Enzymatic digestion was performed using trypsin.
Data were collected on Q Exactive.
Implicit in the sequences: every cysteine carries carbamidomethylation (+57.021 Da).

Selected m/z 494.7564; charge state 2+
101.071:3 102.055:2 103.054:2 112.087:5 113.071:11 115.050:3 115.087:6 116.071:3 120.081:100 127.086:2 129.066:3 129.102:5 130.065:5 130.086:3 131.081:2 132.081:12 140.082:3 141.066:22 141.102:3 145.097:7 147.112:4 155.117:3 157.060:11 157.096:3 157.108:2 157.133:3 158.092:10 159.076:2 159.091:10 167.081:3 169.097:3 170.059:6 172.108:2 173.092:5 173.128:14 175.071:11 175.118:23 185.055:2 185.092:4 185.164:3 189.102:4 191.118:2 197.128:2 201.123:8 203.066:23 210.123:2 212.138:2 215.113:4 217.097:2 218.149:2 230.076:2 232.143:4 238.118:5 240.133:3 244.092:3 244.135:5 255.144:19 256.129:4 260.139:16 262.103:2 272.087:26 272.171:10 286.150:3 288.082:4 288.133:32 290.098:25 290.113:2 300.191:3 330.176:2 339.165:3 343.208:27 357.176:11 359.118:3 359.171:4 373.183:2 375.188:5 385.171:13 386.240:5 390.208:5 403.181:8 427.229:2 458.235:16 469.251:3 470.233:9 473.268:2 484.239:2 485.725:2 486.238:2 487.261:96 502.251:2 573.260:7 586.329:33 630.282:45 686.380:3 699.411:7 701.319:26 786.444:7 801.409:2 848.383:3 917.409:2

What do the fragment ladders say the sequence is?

The precursor's neutral mass is 987.498 Da, given m/z 494.7564 and charge 2+.

y ladder from the C-terminus, baseline water + proton = 19.018:
y1 175.118: +156.100 = R
y2 232.143: +57.025 = G
y4 390.208: +158.065 = perhaps A + S, or G + T (order unknown)
y5 487.261: +97.053 = P
y6 586.329: +99.068 = V
y7 699.411: +113.082 = L/I
y8 786.444: +87.033 = S
Remainder from the last y ion to MH+: 202.06 = perhaps A + M, or D + S (order unknown)

Take a proton (1.007) as the start and read the b series from the N-terminus:
b2 203.066: +202.059 = perhaps A + M, or D + S (order unknown)
b3 290.098: +87.032 = S
b4 403.181: +113.083 = L/I
b5 502.251: +99.070 = V

Result: <gap 202.059>SLVP<gap 158.065>GR, incomplete where a mass is shown. Each L may be isoleucine.

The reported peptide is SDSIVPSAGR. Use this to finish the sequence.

202.059: SD, 202.059 by calculation
158.065: SA, 158.069 by calculation
Whole peptide: calculated 987.499 Da, measured 987.498.

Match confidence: high
Matched peaks: y1 175.12 | y2 232.14 | y4 390.21 | y5 487.26 | y5^2 244.14 | y6 586.33 | y7 699.41 | y8 786.44 | b2 203.07 | b3 290.10 | b4 403.18 | b5 502.25 | y1-H2O 157.11 | y1-NH3 158.09 | y2-NH3 215.11 | y3-NH3 286.15 | y4-NH3 373.18 | y5-H2O 469.25 | y5-NH3 470.23 | b2-H2O 185.06 | b3-H2O 272.09 | b4-H2O 385.17 | b5-H2O 484.24 | a2 175.07 | a3 262.10 | a4 375.19 | parent-NH3^2 486.24 | internal-PSA-H2O 238.12 | internal-PSA 256.13 | internal-SIV 300.19 | immonium R-NH3 112.09
Likely interfering peptide: WDNVSPAAK [z=2] - y1 147.11 | y2 218.15 | y4 386.24 | y5 473.27 | y7 686.38 | y8 801.41